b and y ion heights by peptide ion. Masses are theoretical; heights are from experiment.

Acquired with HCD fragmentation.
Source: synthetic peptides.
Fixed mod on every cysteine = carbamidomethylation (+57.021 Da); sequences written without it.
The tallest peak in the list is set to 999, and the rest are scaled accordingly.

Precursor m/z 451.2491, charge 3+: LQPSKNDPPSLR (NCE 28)
175.119 20 y(1)
242.150 280 b(2)
285.174 50 y(5)^2
375.235 10 y(3)
463.756 90 y(8)^2
472.288 90 y(4)
507.272 80 y(9)^2
555.799 999 y(10)^2
569.341 869 y(5)
684.367 30 y(6)
798.410 80 y(7)
926.505 20 y(8)
1013.537 20 y(9)

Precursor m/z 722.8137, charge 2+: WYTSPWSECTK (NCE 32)
147.113 90 y(1)
248.160 60 y(2)
350.150 300 b(2)
408.191 200 y(3)
451.198 90 b(3)
454.203 160 y(7)^2
537.234 120 y(4)
624.266 350 y(5)
810.345 160 y(6)
907.398 999 y(7)
908.394 180 b(7)
994.430 420 y(8)
1095.478 869 y(9)
1258.541 180 y(10)

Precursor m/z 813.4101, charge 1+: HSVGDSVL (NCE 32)
225.098 999 b(2)
324.167 370 b(3)
381.188 120 b(4)
496.215 629 b(5)
583.247 390 b(6)
589.319 100 y(6)
682.315 350 b(7)

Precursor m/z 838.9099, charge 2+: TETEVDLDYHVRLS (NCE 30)
110.071 20 H immonium
219.134 10 y(2)
231.098 999 b(2)
332.145 240 b(3)
375.235 320 y(3)
461.188 290 b(4)
474.303 230 y(4)
501.772 40 y(8)^2
559.285 70 y(9)^2
560.256 70 b(5)
608.820 130 y(10)^2
611.362 320 y(5)
673.341 80 y(11)^2
675.283 60 b(6)
723.865 340 y(12)^2
729.847 110 b(12)^2
774.426 549 y(6)
786.389 40 b(13)^2
788.386 60 y(13)^2
889.453 470 y(7)
903.394 30 b(8)
1002.537 350 y(8)
1117.564 919 y(9)
1203.516 80 b(10)
1216.632 440 y(10)
1302.585 30 b(11)
1345.675 190 y(11)
1446.722 230 y(12)

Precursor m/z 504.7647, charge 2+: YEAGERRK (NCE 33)
147.113 80 y(1)
293.113 410 b(2)
303.214 60 y(2)
323.193 30 y(5)^2
358.712 999 y(6)^2
364.150 60 b(3)
421.172 30 b(4)
423.233 30 y(7)^2
431.712 250 b(7)^2
459.315 170 y(3)
550.214 70 b(5)
645.379 30 y(5)
706.315 60 b(6)
716.416 60 y(6)

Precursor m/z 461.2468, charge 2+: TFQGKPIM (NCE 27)
150.058 999 y(1)
249.123 20 b(2)
263.142 70 y(2)
281.653 80 b(5)^2
330.179 110 b(6)^2
360.195 50 y(3)
434.203 10 b(4)
562.298 669 b(5)
659.351 100 b(6)
772.435 909 b(7)

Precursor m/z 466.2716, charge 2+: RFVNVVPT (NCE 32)
120.066 20 y(1)
217.118 999 y(2)
259.148 10 b(4)^2
403.245 20 b(3)
517.288 260 b(4)
616.357 599 b(5)
715.425 500 b(6)

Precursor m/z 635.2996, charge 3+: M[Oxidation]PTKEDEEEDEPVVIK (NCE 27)
147.113 244 y(1)
245.095 122 b(2)
260.197 344 y(2)
278.197 166 y(5)^2
346.143 22 b(3)
359.265 200 y(3)
359.657 55 b(6)^2
400.232 33 y(7)^2
424.179 89 b(7)^2
458.334 44 y(4)
464.753 44 y(8)^2
474.238 33 b(4)
488.700 322 b(8)^2
529.274 11 y(9)^2
553.221 300 b(9)^2
555.386 999 y(5)
603.281 33 b(5)
610.735 344 b(10)^2
675.256 189 b(11)^2
684.429 333 y(6)
718.308 89 b(6)
723.782 133 b(12)^2
773.317 133 b(13)^2
779.878 67 y(13)^2
799.456 833 y(7)
822.851 67 b(14)^2
830.402 178 y(14)^2
847.350 155 b(7)
878.928 411 y(15)^2
928.499 488 y(8)
976.393 144 b(8)
1057.541 122 y(9)
1105.435 44 b(9)
1186.584 22 y(10)
1220.462 33 b(10)
1301.611 11 y(11)
1349.505 67 b(11)

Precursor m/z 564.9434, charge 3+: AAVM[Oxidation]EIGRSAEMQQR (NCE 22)
143.081 95 b(2)
175.119 48 y(1)
242.150 95 b(3)
389.185 48 b(4)
422.721 48 b(8)^2
431.236 48 y(3)
466.237 95 b(9)^2
501.755 95 b(10)^2
531.759 285 y(9)^2
562.277 95 y(4)
566.277 95 b(11)^2
588.301 190 y(10)^2
652.822 476 y(11)^2
691.319 190 y(5)
726.340 999 y(12)^2
775.874 476 y(13)^2
811.393 48 y(14)^2

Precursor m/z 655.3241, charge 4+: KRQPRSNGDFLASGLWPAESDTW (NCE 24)
205.097 542 y(1)
306.145 99 y(2)
457.581 25 b(12)^3
486.592 12 b(13)^3
505.599 37 b(14)^3
520.273 49 b(9)^2
543.294 74 b(15)^3
593.807 25 b(10)^2
605.320 259 b(16)^3
637.671 49 b(17)^3
650.349 74 b(11)^2
661.350 25 b(18)^3
685.868 74 b(12)^2
704.364 49 b(19)^3
729.384 37 b(13)^2
733.375 25 b(20)^3
757.895 382 b(14)^2
771.717 99 b(21)^3
814.437 999 b(15)^2
907.476 641 b(16)^2
991.416 49 y(8)
1056.043 37 b(19)^2
1157.072 12 b(21)^2

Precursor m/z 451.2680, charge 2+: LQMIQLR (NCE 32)
175.119 80 y(1)
242.150 260 b(2)
265.176 10 y(4)^2
288.203 50 y(2)
373.190 80 b(3)
416.262 130 y(3)
529.346 230 y(4)
660.386 999 y(5)
788.445 160 y(6)

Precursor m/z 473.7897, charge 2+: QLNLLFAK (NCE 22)
147.113 220 y(1)
218.150 370 y(2)
242.150 180 b(2)
353.218 140 y(6)^2
356.193 30 b(3)
365.218 869 y(3)
409.760 20 y(7)^2
469.277 20 b(4)
478.302 999 y(4)
582.361 10 b(5)
591.386 240 y(5)
705.429 539 y(6)
800.466 10 b(7)
818.513 70 y(7)